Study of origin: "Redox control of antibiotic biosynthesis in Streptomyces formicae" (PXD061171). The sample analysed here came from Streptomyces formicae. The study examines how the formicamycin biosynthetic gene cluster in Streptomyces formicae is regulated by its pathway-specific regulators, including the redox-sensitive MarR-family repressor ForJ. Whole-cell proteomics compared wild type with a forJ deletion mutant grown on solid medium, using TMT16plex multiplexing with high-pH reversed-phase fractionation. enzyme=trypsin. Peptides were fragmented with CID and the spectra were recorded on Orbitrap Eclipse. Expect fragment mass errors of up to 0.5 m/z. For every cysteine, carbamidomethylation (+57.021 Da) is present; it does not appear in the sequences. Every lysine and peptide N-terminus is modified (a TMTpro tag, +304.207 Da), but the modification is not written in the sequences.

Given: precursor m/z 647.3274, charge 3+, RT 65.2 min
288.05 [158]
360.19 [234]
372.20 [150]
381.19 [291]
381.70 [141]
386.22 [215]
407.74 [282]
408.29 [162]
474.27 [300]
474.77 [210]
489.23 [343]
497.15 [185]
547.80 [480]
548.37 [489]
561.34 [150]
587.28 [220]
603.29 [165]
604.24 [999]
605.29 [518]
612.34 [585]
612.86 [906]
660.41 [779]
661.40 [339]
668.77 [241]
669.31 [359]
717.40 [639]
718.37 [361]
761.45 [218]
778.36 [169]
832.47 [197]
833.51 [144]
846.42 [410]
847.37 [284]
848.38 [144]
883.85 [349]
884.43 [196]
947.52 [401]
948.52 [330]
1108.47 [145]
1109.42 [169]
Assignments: y3 +NAR 360.19, y4 +E 489.23, y5 +D 604.24, y6 +L 717.40, y7 +E 846.42, y8^2 +F 497.15, y9 +D 1108.47, b3 +AQG 561.34, b4 +V 660.41, b5 +T 761.45, b5^2 381.19, b6 +A 832.47, b7 +D 947.52, b7^2 474.27, b8^2 +F 547.80, b9^2 +E 612.34, b10^2 +L 669.31, b14^2 883.85, y5-17 587.28, b9-18^2 603.29, y5 M+1 605.29, b4 M+1 661.40, y6 M+1 718.37, y7 M+1 847.37
Match: AQGVTADFELDENAR
Posterior probability: 0.99
Mods: only the fixed ones
Chemical formula: C76[13C]7H131N21[15N]2O30
Cleavages seen: 11 of 14
From protein: 3-isopropylmalate dehydratase small subunit (leuD, A0A291QGB7)
Residues: 146-160
Precursor neutral mass: 1938.960 Da
Order not shown by the fragments: A1-G3, N13-A14